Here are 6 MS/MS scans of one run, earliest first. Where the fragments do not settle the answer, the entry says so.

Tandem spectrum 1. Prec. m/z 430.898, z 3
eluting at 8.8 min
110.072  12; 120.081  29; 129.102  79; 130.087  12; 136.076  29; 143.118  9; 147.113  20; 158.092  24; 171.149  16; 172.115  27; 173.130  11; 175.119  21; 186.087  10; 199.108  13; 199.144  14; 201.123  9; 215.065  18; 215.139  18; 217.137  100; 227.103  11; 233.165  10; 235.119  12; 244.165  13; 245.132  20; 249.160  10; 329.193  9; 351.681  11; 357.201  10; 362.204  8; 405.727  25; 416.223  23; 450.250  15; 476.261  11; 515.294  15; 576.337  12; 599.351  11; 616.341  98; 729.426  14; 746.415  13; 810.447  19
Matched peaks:
m/z 175.119: y1
m/z 450.250: y7 2+
m/z 158.092: y1-NH3
m/z 249.160: a2
m/z 136.076: imm. Y
Peptide call: LYDPEKEQLR
Chance of being right: 60%
Lower-ranked matches: none
Measured neutral mass: 1289.672 Da
Another precursor seems to contribute: MITVSGPR/2 at m/z 430.74, with b2 245.132, y3 329.193, y4 416.223, y5 515.294, y6 616.341, y7 729.426

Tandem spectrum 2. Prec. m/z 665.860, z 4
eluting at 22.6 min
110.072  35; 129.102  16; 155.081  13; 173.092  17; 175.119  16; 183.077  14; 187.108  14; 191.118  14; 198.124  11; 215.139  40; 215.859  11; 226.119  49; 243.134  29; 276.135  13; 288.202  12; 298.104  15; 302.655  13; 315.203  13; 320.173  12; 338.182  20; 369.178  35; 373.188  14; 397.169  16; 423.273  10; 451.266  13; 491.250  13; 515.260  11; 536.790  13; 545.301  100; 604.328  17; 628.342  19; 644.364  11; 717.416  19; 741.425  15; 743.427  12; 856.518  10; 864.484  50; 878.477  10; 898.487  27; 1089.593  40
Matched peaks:
m/z 175.119: y1
m/z 515.260: y4
m/z 628.342: y5
m/z 741.425: y6
m/z 878.477: y7
m/z 898.487: y15 2+
m/z 183.077: b2-H2O
m/z 298.104: b3-H2O
m/z 397.169: b4-H2O
m/z 173.092: a2
m/z 320.173: SLH-H2O internal
m/z 338.182: SLH internal
m/z 451.266: ISLH internal
m/z 110.072: imm. H
Peptide call: EADVISLHPVLDKTTYHLINPER
Chance of being right: 90%
Lower-ranked matches: none
Molecular formula: C119H190N32O37 | Measured neutral mass: 2659.411 Da
Another precursor seems to contribute: LEPQFLLDQTK/2 at m/z 666.37, with b2 243.134, y5 604.328, y6 717.416, y7 864.484, y9 1089.593

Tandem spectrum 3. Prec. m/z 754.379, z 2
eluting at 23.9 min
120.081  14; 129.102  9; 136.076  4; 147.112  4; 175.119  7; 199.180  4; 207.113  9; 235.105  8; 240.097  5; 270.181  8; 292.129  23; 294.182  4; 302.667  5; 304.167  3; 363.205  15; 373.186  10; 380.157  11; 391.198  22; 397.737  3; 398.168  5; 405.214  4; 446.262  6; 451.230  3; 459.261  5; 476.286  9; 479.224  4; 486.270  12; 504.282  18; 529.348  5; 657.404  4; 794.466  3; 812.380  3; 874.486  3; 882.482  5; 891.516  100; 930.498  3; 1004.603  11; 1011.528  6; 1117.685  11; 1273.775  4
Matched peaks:
m/z 147.112: y1
m/z 294.182: y2
m/z 882.482: y7
m/z 1011.528: y8
m/z 240.097: b2
m/z 398.168: b4
m/z 129.102: y1-H2O
m/z 380.157: b4-H2O
m/z 479.224: b5-H2O
m/z 120.081: imm. F
Peptide call: (pyro)-QQGTVETMDKLFK
Chance of being right: 90%
Lower-ranked matches: none
Molecular formula: C66H106N16O22S | Measured neutral mass: 1506.743 Da
Another precursor seems to contribute: SFGVLIPHQGIALR/2 at m/z 754.44, with y1 175.119, b3 292.129, b4 391.198, b5 504.282, y5 529.348, y6 657.404, y7 794.466, y8 891.516, y9 1004.603, y10 1117.685, y12 1273.775

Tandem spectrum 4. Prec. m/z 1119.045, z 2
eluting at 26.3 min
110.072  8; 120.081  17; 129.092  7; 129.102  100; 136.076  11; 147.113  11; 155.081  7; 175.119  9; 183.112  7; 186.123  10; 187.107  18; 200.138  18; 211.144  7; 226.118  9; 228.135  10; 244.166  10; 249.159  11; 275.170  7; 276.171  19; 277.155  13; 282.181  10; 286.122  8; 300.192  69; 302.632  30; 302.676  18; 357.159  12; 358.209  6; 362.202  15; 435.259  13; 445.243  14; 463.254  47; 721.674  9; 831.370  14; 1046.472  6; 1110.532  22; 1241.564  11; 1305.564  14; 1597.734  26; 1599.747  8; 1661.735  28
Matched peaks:
m/z 147.113: y1
m/z 244.166: y2
m/z 358.209: y3
m/z 1661.735: y15
m/z 831.370: y15 2+
m/z 187.107: b2
m/z 300.192: b3
m/z 463.254: b4
m/z 129.102: y1-H2O
m/z 1597.734: y15-CH4SO
m/z 282.181: b3-H2O
m/z 445.243: b4-H2O
m/z 435.259: a4
m/z 1110.532: p-NH3 2+
m/z 155.081: PG internal
m/z 211.144: IP internal
m/z 249.159: IY-CO internal
m/z 277.155: IY internal
m/z 286.122: PGM internal
m/z 357.159: PGMA internal
m/z 136.076: imm. Y
Peptide call: SVIYIPGMAPMSNEEIM(ox)NPK
Chance of being right: 50%
Lower-ranked matches: SVIYIPGMAPM(ox)SNEEIMNPK 35%
Same sequence; the site is what is uncertain.
Measured neutral mass: 2236.075 Da

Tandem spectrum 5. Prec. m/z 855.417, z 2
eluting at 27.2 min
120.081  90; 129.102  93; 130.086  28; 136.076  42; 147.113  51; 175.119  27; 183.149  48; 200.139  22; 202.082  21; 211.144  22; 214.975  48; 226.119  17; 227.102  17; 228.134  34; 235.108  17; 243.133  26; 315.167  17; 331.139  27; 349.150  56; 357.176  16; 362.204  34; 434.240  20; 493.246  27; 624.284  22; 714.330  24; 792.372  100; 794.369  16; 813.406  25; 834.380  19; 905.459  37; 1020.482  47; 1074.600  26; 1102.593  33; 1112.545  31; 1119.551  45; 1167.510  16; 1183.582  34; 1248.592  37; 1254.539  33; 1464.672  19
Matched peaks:
m/z 147.113: y1
m/z 362.204: y3
m/z 493.246: y4
m/z 624.284: y5
m/z 792.372: y7
m/z 905.459: y8
m/z 1020.482: y9
m/z 1119.551: y10
m/z 1248.592: y11
m/z 235.108: b2
m/z 349.150: b3
m/z 129.102: y1-H2O
m/z 130.086: y1-NH3
m/z 331.139: b3-H2O
m/z 183.149: LP-CO internal
m/z 200.139: NL-CO internal
m/z 202.082: SN internal
m/z 211.144: LP internal
m/z 228.134: NL internal
m/z 243.133: LE internal
m/z 315.167: SNL internal
m/z 357.176: NLE internal
m/z 120.081: imm. F
Peptide call: FSNLEVDLPAMMSQK
Chance of being right: 99%
Lower-ranked matches: none
Molecular formula: C74H120N18O24S2 | Measured neutral mass: 1708.819 Da

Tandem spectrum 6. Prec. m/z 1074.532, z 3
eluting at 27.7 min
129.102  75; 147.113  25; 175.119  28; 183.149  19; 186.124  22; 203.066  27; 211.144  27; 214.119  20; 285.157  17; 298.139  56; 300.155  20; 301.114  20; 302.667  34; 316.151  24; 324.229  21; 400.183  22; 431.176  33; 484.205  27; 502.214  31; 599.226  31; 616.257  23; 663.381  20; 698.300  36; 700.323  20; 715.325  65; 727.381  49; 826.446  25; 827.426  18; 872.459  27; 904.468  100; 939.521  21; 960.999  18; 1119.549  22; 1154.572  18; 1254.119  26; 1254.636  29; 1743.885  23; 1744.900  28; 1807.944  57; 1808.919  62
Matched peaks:
m/z 147.113: y1
m/z 285.157: y4 2+
m/z 727.381: y6
m/z 826.446: y7
m/z 939.521: y8
m/z 827.426: y15 2+
m/z 1807.944: y17
m/z 904.468: y17 2+
m/z 960.999: y18 2+
m/z 1154.572: y22 2+
m/z 1254.119: y24 2+
m/z 203.066: b2
m/z 316.151: b3
m/z 431.176: b4
m/z 502.214: b5
m/z 616.257: b6
m/z 715.325: b7
m/z 129.102: y1-H2O
m/z 663.381: y6-CH4SO
m/z 298.139: b3-H2O
m/z 484.205: b5-H2O
m/z 599.226: b6-NH3
m/z 698.300: b7-NH3
m/z 183.149: LP-CO internal
m/z 186.124: NV-CO internal
m/z 211.144: LP internal
m/z 214.119: NV internal
m/z 300.155: LDA internal
m/z 301.114: DAN internal
m/z 400.183: DANV internal
Peptide call: DSLDANVAQANSDLPGPTSSLNDLVTGFM(ox)KK
Chance of being right: 99%
Lower-ranked matches: none
Molecular formula: C136H221N37O51S | Measured neutral mass: 3220.574 Da

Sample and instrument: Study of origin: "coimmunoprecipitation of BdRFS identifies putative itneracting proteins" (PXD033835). Organism: Brachypodium distachyon. Recorded for this sample: material: leaf; health: healthy; extract: co-immunoprecipitation eluate, in-gel trypsin digest. The protein sample was treated with trypsin for digestion. Recorded with HCD fragmentation (instrument: Q Exactive HF).